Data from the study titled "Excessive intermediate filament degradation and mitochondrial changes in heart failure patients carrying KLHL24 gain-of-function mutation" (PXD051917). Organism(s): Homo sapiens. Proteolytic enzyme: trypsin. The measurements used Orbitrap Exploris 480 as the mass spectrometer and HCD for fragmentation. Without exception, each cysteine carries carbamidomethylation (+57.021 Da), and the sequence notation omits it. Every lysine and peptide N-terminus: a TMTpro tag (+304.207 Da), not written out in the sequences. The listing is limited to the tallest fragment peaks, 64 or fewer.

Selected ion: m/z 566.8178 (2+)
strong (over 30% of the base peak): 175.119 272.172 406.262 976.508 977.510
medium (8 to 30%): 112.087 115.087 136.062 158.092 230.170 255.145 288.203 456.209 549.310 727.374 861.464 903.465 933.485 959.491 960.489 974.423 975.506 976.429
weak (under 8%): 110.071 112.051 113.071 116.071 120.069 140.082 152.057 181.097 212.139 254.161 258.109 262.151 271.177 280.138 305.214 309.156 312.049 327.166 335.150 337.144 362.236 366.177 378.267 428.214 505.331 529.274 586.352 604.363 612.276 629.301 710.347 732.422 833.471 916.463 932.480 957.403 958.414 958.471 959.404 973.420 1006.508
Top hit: TPTQEPR - 0.98
PTMs: only the fixed ones | Error: +0.2 ppm | Explained intensity: 44% | Bonds covered: 5 of 6 | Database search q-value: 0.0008 | From protein: Patatin-like phospholipase domain-containing protein 6 (PNPLA6, Q8IY17) | Position in protein: 464-470 | Taxon: Homo sapiens | Observed mass: 1131.621 Da
Peak labels: 112.087 Imm-R-17, 158.092 y1-17, 175.119 y1, 254.161 y2-18, 255.145 y2-17, 272.172 y2, 305.214 intact tag, 309.156 internal-PTQ-18, 327.166 internal-PTQ, 378.267 a1, 406.262 b1, 456.209 internal-PTQE, 529.274 y4, 586.352 b3-18, 604.363 b3, 710.347 y6-17, 727.374 y6, 732.422 b4, 833.471 a5, 861.464 b5